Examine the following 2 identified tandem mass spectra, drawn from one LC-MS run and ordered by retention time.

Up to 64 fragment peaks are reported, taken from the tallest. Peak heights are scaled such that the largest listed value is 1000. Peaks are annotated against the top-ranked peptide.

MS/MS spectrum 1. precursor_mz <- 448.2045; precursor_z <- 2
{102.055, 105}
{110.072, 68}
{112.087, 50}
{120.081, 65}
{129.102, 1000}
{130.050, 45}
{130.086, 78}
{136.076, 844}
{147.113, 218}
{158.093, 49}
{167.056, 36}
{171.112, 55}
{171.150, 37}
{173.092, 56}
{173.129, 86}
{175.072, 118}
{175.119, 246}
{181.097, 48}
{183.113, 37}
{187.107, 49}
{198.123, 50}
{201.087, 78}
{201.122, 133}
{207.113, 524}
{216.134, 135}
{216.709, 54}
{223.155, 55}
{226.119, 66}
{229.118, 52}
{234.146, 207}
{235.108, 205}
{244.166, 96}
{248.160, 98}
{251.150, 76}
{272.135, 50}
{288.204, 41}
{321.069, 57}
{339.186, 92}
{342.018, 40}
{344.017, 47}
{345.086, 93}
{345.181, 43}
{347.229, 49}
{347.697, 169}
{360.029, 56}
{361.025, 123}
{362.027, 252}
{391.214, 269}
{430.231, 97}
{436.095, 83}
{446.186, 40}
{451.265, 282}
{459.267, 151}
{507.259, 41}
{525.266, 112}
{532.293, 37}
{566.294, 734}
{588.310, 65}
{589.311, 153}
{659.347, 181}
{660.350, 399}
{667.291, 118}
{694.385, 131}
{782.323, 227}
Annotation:
| m/z | ion |
|---|---|
| 147.11 | y1 |
| 234.15 | y2 |
| 347.23 | y3 |
| 507.26 | y4 |
| 667.29 | y5 |
| 782.32 | y6 |
| 229.12 | b2 |
| 129.10 | y1-H2O |
| 130.09 | y1-NH3 |
| 216.13 | y2-H2O |
| 201.12 | a2 |
Candidates, best first:
  IDC(+57.02)C(+57.02)LSK - highly likely

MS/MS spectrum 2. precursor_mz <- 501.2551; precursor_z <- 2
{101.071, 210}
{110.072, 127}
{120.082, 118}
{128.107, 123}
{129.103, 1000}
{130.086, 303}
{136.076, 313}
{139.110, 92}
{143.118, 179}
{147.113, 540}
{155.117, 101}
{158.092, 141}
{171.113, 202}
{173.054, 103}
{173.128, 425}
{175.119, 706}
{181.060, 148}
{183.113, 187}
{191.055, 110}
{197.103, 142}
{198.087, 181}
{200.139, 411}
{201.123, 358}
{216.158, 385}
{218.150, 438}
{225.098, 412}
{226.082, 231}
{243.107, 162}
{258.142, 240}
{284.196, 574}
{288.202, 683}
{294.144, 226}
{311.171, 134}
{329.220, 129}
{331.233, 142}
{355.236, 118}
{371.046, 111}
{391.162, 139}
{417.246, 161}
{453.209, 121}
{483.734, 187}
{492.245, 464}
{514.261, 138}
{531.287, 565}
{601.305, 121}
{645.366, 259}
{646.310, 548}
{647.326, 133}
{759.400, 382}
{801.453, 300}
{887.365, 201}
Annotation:
| m/z | ion |
|---|---|
| 175.12 | y1 |
| 288.20 | y2 |
| 417.25 | y3 |
| 531.29 | y4 |
| 646.31 | y5 |
| 759.40 | y6 |
| 243.11 | b2 |
| 158.09 | y1-NH3 |
| 514.26 | y4-NH3 |
| 225.10 | b2-H2O |
| 226.08 | b2-NH3 |
| 453.21 | b4-H2O |
| 101.07 | a1 |
| 492.25 | precursor-H2O++ |
Candidates, best first:
  QNLDNEIR - almost certain

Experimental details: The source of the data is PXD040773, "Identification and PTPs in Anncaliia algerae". Species sampled: Anncaliia algerae. The study sought new polar tube proteins of the microsporidian Anncaliia algerae. Polar tubes were purified from germinated spores, and their proteins were extracted in three ways (total extract, SDS extract, and sequential SDS then DTT extract) and identified by LC-MS/MS. Recorded for this sample: material: purified polar tubes from germinated spores; extract: 2.5% SDS extract. The protein sample was treated with trypsin for digestion. Instrument used: Q Exactive HF. Fragmentation used: HCD.